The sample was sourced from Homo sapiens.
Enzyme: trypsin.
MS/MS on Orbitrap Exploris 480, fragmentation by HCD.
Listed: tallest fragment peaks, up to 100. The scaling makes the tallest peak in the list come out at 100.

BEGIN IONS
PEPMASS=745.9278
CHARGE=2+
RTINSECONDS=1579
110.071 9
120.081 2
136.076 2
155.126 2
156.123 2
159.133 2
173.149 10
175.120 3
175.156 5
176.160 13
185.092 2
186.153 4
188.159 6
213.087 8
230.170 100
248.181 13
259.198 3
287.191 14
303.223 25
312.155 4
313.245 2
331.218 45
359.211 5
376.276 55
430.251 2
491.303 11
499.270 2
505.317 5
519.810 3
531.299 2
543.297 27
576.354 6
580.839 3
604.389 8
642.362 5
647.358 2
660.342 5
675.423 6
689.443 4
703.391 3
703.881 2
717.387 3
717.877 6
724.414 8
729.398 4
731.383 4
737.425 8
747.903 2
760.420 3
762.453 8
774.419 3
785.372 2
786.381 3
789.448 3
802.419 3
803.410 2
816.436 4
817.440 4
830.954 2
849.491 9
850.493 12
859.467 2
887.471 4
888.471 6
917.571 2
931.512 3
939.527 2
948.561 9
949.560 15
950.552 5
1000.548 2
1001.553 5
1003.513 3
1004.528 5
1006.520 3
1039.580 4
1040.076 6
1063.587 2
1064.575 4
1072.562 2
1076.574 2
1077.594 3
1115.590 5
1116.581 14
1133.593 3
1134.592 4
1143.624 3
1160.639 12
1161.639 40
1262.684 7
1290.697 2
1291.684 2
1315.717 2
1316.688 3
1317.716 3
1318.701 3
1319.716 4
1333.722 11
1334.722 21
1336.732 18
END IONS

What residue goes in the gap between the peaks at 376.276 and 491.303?
The interval measures 115.027 and matches aspartate (D), residue mass 115.027.

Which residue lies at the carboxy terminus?
It is lysine (K).

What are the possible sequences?
(tmt)-TPDVSSALDK(tmt), 99%

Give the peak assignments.
230.170 cleaved tag; 376.276 y1; 331.218 b1; 543.297 b3; 303.223 a1; 1160.639 y9; 491.303 y2; 849.491 y6; 948.561 y7; 737.425 parent-NH3++; 604.389 y3; 762.453 y5; 675.423 y4; 642.362 b4; 1115.590 b9; 729.398 b5; 816.436 b6; 887.471 b7; 312.155 int(PDV); 1143.624 y9-NH3; 1063.587 y8; 1000.548 b8

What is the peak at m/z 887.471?
At m/z 887.471: b7, corresponding to the first 7 residues (TPDVSSA), charge 1+.

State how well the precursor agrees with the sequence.
The error is +1.1 ppm, given a calculated m/z of 745.9270.

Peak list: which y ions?
y1, y2, y3, y4, y5, y6, y7, y8 and y9.